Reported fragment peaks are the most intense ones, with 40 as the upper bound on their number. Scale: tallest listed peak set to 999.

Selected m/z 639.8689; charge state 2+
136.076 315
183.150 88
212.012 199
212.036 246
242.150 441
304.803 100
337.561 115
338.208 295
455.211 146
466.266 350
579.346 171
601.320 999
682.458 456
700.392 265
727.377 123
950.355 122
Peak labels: 242.150 (internal-LQ), 338.208 (b3), 455.211 (internal-PEDL), 466.266 (b4), 579.346 (b5), 601.320 (y5), 700.392 (y6)
Proposed sequence: [Gln->pyro-Glu]-QLLQLVPEDLK
Assignment confidence: probable, 90%
Also possible: none in contention
Modifications: cyclisation to pyroglutamate on the N-terminus; Calculated monoisotopic mass: 1277.7231 Da; Error: +0.1 ppm; Share of listed intensity explained: 60%; Bonds covered: 4 of 10; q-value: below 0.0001; Residues the ladder does not order: Q1-L3, P7-K11

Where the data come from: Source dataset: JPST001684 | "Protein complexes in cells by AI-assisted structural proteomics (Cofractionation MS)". Biological source: Bacillus subtilis subsp. subtilis str. 168. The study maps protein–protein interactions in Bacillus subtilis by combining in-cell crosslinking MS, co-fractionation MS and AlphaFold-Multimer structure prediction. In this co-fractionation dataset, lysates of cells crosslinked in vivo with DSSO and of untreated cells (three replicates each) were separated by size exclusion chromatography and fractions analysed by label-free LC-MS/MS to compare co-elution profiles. The sample: strain: 168. Digest: trypsin. For these measurements the instrument was Q Exactive.